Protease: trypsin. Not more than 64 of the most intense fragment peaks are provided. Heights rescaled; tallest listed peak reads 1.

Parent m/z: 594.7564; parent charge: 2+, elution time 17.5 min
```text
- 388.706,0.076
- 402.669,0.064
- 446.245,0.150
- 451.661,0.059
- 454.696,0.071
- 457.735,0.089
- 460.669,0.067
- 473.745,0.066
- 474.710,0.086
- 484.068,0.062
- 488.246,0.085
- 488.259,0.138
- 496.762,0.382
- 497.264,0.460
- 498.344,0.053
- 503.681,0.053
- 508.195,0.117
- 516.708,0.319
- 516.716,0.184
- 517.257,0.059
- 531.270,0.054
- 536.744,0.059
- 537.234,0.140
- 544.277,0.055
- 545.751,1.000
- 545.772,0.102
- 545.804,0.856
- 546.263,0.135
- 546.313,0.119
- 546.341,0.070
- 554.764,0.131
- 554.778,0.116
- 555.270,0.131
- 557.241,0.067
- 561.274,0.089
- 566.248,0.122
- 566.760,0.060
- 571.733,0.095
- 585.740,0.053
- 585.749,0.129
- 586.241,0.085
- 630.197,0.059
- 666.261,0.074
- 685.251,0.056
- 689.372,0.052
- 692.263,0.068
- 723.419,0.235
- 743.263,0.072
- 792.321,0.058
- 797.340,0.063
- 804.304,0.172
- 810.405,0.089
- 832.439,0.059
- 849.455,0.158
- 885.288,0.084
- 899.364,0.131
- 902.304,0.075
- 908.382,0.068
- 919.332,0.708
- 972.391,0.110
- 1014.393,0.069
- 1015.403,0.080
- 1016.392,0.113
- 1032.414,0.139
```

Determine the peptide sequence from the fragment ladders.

With a charge of 2+, the precursor at m/z 594.7564 amounts to 1187.498 Da as a neutral molecule.

Series: y; read from: C-terminus; start: water plus a proton (19.018):
y? 446.245: +427.227 = a gap, not read here
y? 561.274: +115.029 = D
y? 804.304: +243.030 = Y(+79.97)
y? 919.332: +115.028 = D
y? 1032.414: +113.082 = L/I
Spacing between the final y ion and MH+: 156.09 = possibly R, or G + V (order not shown)

Reading from the N-terminal end, the b series starts at a proton (1.007):
b? 743.263: +742.256 = a gap, not read here
b? 899.364: +156.101 = R
b? 1014.393: +115.029 = D
The gap from the last b ion to the whole peptide (MH+, less water) is 156.10, which corresponds to R

Partial sequence: <gap 156.09>LDY[+79.9663]DRDR. Mass does not tell L from I, so L stands for either.

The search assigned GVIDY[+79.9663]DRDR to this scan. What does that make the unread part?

156.09 Da is GV, whose residues add up to 156.090.
The peptide's calculated mass is 1187.497 Da.

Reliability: confident, 99%
Peak annotations:
* 446.245 = y3
* 451.661 = y6-NH3 2+
* 508.195 = y7-NH3 2+
* 516.708 = y7 2+
* 545.772 = parent-H3PO4 2+
* 557.241 = y8-H2O 2+
* 561.274 = y4
* 566.248 = y8 2+
* 585.749 = parent-H2O 2+
* 586.241 = parent-NH3 2+
* 743.263 = b6
* 804.304 = y5
* 899.364 = b7
* 902.304 = y6-NH3
* 919.332 = y6
* 1014.393 = b8
* 1015.403 = b8 isotope
* 1032.414 = y7